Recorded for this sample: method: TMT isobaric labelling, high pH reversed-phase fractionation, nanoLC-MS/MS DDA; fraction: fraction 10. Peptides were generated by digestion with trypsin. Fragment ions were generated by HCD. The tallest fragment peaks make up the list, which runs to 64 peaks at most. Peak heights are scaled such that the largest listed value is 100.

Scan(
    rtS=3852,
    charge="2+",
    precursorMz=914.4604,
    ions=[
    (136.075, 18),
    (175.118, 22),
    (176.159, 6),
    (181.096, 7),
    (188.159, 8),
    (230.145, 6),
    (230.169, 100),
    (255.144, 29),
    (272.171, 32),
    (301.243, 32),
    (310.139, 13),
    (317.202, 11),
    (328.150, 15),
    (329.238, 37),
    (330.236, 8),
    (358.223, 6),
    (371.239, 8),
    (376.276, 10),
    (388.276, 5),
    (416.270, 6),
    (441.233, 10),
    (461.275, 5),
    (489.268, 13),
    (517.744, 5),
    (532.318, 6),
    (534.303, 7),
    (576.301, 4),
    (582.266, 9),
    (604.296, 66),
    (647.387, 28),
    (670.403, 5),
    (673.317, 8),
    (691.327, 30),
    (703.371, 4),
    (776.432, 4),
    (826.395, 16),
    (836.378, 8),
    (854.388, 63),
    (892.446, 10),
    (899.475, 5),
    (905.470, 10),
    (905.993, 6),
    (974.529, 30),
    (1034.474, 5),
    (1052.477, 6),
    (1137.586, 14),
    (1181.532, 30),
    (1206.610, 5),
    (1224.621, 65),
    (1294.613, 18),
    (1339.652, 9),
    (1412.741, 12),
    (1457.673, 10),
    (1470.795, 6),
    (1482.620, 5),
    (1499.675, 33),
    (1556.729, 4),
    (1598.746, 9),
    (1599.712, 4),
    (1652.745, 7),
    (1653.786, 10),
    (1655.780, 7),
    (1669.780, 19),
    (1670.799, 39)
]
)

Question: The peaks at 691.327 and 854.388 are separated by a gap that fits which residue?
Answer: Observed difference: 163.061. Matching residue: tyrosine (Y). Residue mass: 163.063.

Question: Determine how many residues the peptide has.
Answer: Number of residues: 13.

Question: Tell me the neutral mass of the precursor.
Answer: 1826.906 Da [(m/z − 1.00728) × 2].

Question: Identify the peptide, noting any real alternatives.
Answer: [+229.1629]-VC[+57.0215]DSYPTELYVPR (confident, 99%)

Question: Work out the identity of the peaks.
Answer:
imm(Y) 136.075
y1 175.118
whole tag 230.169
y2-NH3 255.144
y2 272.171
a1 301.243
int PTE-H2O 310.139
int PTE 328.150
b1 329.238
y3 371.239
int PTEL 441.233
a2 461.275
b2 489.268
y4 534.303
a3 576.301
b3 604.296
y5 647.387
b4-H2O 673.317
b4 691.327
y6 776.432
a5 826.395
b5-H2O 836.378
b5 854.388
y8 974.529
b7-H2O 1034.474
b7 1052.477
y9 1137.586
b8 1181.532
y10-H2O 1206.610
y10 1224.621
b9 1294.613
y11 1339.652
b10 1457.673
y12 1499.675
b11 1556.729
b12 1653.786

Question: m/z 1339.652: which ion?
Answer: The annotation at m/z 1339.652 is y11, which stands for the last 11 residues (DSYPTELYVPR), charge 1+.